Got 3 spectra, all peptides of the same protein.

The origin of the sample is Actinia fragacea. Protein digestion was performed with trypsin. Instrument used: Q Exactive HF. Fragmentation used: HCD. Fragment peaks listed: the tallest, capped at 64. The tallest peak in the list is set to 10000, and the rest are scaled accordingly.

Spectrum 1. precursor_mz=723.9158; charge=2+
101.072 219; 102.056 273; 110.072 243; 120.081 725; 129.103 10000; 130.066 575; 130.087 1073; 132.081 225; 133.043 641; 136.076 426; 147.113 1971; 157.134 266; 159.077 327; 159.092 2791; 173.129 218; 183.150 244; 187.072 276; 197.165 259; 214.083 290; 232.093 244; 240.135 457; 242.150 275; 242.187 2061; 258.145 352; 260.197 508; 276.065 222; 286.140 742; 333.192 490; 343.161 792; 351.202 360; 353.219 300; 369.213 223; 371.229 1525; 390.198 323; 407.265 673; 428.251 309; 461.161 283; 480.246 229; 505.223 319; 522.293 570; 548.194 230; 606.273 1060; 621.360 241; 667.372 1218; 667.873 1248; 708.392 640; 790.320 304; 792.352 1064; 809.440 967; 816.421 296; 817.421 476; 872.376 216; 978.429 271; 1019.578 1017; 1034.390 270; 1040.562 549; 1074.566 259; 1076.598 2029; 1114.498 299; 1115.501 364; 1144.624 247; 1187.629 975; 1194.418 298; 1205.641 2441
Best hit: LKEGPITSVDFIK - 99%
What each peak is: 102.056 -> E immonium, 120.081 -> F immonium, 129.103 -> y1-H2O, 130.087 -> y1-NH3, 147.113 -> y1, 159.077 -> int EG-CO, 187.072 -> int EG, 240.135 -> int KE-H2O, 242.187 -> b2, 258.145 -> int KE, 260.197 -> y2, 353.219 -> b3-H2O, 369.213 -> int GPIT, 371.229 -> b3, 407.265 -> y3, 428.251 -> b4, 522.293 -> y4, 621.360 -> y5, 667.372 -> y12²⁺, 667.873 -> y12²⁺ iso1, 708.392 -> y6, 809.440 -> y7, 1019.578 -> y9, 1040.562 -> b10, 1076.598 -> y10, 1187.629 -> b11, 1205.641 -> y11

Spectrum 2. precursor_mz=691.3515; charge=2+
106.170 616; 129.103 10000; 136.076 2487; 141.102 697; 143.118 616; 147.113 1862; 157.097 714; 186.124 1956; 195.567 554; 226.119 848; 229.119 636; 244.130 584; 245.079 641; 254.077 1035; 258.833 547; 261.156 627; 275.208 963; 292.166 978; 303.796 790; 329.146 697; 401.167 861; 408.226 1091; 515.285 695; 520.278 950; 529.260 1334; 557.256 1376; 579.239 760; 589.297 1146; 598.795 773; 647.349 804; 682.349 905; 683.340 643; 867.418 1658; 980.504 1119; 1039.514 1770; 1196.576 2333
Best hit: GKSELSKEDFNK - 99%
What each peak is: 129.103 -> y1-H2O, 147.113 -> y1, 186.124 -> b2, 244.130 -> y2-NH3, 261.156 -> y2, 408.226 -> y3, 515.285 -> b5, 598.795 -> y10²⁺, 682.349 -> parent-H2O²⁺, 867.418 -> y7, 980.504 -> y8, 1196.576 -> y10

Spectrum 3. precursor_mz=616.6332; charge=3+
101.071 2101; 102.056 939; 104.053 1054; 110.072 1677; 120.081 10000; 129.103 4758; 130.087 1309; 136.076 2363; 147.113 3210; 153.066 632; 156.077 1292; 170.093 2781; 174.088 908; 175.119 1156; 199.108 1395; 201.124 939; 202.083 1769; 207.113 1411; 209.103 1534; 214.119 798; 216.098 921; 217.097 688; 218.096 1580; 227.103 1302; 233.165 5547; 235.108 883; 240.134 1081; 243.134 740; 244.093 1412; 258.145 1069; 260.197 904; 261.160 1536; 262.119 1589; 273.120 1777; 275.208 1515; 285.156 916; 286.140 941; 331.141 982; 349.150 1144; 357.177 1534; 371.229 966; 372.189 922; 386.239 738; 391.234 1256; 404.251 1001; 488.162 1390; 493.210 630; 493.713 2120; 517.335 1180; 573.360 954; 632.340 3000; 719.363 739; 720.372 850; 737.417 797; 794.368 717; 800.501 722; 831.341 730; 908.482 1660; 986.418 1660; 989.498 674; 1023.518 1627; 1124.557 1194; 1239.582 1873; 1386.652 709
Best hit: IFNSFDTDGNGYIEKK - 99%
What each peak is: 102.056 -> E immonium, 120.081 -> F immonium, 129.103 -> y1-H2O, 130.087 -> y1-NH3, 136.076 -> Y immonium, 147.113 -> y1, 233.165 -> a2, 261.160 -> b2, 275.208 -> y2, 331.141 -> int FNS-H2O, 349.150 -> int FNS, 371.229 -> int IEK, 386.239 -> y3-H2O, 404.251 -> y3, 517.335 -> y4, 737.417 -> y6, 794.368 -> y14²⁺, 908.482 -> y8, 1023.518 -> y9, 1124.557 -> y10, 1239.582 -> y11, 1386.652 -> y12

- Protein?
  Calbindin-32-like isoform X1 (LOC116306424, A0A6P8J2P9, Actinia tenebrosa).

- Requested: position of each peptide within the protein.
  IFNSFDTDGNGYIEKK (19-34), LKEGPITSVDFIK (97-109), GKSELSKEDFNK (187-198).

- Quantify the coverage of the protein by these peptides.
  Of the 269 residues in the protein, the peptides cover 41, or 15%.